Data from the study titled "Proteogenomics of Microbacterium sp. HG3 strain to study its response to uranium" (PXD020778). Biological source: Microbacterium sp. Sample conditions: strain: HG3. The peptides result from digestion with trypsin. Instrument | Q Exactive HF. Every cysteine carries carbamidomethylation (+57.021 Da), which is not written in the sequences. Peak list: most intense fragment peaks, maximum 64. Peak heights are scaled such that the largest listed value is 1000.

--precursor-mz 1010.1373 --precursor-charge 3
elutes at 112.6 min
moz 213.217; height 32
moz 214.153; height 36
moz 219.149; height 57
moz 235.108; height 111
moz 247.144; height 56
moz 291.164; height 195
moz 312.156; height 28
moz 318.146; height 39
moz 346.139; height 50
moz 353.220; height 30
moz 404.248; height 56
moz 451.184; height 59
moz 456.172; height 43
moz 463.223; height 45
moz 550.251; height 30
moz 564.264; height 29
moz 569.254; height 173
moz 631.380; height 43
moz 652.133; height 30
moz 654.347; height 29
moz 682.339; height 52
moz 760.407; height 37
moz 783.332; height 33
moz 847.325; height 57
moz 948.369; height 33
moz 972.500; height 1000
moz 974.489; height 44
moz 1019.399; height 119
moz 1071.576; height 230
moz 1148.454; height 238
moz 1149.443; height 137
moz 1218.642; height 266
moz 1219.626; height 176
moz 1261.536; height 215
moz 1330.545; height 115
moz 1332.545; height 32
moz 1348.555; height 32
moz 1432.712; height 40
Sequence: M[+15.9949]GFHGWDTAELSFTDVFVPDENLISGK
Est. probability: 98%
Close rivals: -
Formula: C137H198N32O44S | Error: -2.0 ppm | Explained intensity: 81% | Bond coverage: 14 of 26 | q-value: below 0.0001
Ion assignments: 219.149 is int VF-CO | 235.108 is int SF | 247.144 is int VF | 291.164 is y3+ | 312.156 is int VPD | 404.248 is y4+ | 451.184 is int SFTD | 456.172 is int PDEN | 569.254 is int PDENL | 631.380 is y6+ | 682.339 is int PDENLI | 760.407 is y7+ | 847.325 is b7+ | 948.369 is b8+ | 972.500 is y9+ | 1019.399 is b9+ | 1071.576 is y10+ | 1148.454 is b10+ | 1218.642 is y11+ | 1261.536 is b11+ | 1330.545 is b12-H2O+ | 1348.555 is b12+ | 1432.712 is y13+